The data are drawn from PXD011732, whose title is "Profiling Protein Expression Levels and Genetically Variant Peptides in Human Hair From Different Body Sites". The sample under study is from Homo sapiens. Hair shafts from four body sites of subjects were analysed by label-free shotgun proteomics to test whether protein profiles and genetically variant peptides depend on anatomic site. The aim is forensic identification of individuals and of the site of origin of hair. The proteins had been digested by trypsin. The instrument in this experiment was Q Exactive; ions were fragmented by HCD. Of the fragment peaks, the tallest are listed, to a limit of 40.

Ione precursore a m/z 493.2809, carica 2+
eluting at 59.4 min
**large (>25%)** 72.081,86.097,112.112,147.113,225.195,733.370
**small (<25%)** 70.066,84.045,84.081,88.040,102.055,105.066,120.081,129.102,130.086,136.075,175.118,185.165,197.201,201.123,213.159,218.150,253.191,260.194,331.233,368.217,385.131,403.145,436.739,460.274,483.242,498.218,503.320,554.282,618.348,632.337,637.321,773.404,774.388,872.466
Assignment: unidentified